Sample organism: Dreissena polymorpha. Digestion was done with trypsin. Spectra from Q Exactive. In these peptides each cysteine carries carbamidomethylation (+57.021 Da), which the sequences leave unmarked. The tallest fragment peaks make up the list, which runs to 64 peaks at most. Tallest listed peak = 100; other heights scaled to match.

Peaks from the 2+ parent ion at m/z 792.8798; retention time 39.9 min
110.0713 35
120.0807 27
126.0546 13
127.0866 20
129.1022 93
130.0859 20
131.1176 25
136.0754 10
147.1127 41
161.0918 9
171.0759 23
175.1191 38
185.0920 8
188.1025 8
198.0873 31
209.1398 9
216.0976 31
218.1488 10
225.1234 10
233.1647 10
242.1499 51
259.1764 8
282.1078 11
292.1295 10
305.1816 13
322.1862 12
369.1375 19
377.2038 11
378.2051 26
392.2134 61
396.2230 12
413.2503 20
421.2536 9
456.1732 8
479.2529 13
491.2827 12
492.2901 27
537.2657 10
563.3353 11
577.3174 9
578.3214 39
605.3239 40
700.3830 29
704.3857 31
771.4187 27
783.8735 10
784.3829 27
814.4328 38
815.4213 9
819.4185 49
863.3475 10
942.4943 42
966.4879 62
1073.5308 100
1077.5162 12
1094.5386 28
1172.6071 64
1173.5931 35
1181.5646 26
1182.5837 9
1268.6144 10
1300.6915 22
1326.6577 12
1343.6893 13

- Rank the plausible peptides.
  #1 QSTSSQFDVNVSSAK [secure]

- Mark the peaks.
  129.1022 -> y1-H2O | 966.4879 -> y9 | 392.2134 -> y4 | 819.4185 -> y8 | 147.1127 -> y1 | 605.3239 -> y6 | 704.3857 -> y7 | 198.0873 -> b2-H2O | 216.0976 -> b2 | 1094.5386 -> y10 | 120.0807 -> immonium F | 130.0859 -> y1-NH3 | 305.1816 -> y3 | 1077.5162 -> y10-NH3 | 491.2827 -> y5 | 1268.6144 -> y12 | 863.3475 -> b8-H2O | 783.8735 -> parent-H2O(2+) | 218.1488 -> y2 | 188.1025 -> a2

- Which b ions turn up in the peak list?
  b2.